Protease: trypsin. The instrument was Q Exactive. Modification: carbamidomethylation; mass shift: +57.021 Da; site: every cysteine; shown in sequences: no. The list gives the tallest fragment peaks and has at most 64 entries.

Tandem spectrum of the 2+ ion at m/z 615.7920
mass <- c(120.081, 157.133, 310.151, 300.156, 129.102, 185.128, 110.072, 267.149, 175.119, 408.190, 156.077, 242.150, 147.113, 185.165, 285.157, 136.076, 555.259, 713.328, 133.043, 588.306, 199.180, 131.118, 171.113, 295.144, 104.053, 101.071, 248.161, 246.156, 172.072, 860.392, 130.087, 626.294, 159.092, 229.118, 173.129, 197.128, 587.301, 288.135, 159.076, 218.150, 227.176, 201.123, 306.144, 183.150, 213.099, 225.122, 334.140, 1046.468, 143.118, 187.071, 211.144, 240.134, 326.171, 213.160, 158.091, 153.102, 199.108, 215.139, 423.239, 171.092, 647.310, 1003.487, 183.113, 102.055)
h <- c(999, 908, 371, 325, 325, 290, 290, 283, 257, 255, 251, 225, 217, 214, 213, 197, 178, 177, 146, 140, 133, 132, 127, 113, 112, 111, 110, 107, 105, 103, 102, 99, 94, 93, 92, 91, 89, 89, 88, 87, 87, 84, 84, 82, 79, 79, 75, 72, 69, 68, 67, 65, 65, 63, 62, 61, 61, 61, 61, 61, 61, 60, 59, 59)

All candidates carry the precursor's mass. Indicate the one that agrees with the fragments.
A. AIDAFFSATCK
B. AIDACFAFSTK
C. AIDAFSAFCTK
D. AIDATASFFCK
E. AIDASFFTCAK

Option C. Number of matched b and y ions: 7 for A, 6 for B, 10 for C, 5 for D and 7 for E.

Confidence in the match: almost certain
Fragment ions: y1 +K = 147.113 | y2 +T = 248.161 | y3 +C = 408.190 | y4 +F = 555.259 | y5 +A = 626.294 | y6 +S = 713.328 | y7 +F = 860.392 | y9 +DA = 1046.468 | b2 +AI = 185.128 | b3 +D = 300.156 | y1-H2O = 129.102 | y1-NH3 = 130.087 | a2 = 157.133 | int. AFS-H2O = 288.135 | int. AFS = 306.144 | int. DAF = 334.140 | F immonium = 120.081 | C(cam) immonium = 133.043